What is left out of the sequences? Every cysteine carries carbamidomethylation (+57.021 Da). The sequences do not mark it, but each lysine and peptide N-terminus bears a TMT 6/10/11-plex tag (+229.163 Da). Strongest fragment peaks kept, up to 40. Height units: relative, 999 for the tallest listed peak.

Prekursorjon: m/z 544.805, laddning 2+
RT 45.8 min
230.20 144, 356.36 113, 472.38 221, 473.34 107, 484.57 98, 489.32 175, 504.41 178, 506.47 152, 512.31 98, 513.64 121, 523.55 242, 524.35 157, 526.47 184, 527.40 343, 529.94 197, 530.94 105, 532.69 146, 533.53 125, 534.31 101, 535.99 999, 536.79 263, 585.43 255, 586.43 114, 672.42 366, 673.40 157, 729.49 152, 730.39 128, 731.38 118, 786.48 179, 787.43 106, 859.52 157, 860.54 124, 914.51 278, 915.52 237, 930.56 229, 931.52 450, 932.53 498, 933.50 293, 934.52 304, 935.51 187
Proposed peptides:
  GANLSGGQR [99%]
Modifications: only the fixed ones | Elemental formula: C41[13C]4H78N15[15N]O15 | Share of listed intensity explained: 35% | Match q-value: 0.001 | Protein match: ATP-binding cassette sub-family C member 5 (ABCC5, O15440) | Residues: 682-690 | Measured neutral mass: 1087.595 Da | Order taken from the database: G1-N3
Peaks accounted for:
472.38,b3
504.41,y5
535.99,precursor-H2O(2+)
585.43,b4
586.43,b4 isotope
672.42,b5
673.40,b5 isotope
729.49,b6
786.48,b7
787.43,b7 isotope
914.51,b8

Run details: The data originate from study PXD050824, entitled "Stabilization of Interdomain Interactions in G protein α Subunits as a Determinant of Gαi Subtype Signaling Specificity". Sample origin: Homo sapiens. Proximity-labeling proteomics compared the interaction partners of the closely related G protein subunits Gαi1 and Gαi2 to explain why Gαi1 engages targets such as PDZ-RhoGEF more strongly. Labeled proteins were digested on bead, multiplexed with TMT 11-plex and fractionated, so each run mixes all conditions. The digesting enzyme was trypsin. Spectra were recorded on Orbitrap Fusion using CID fragmentation. Fragments were measured at unit resolution, so match them within 0.5 m/z.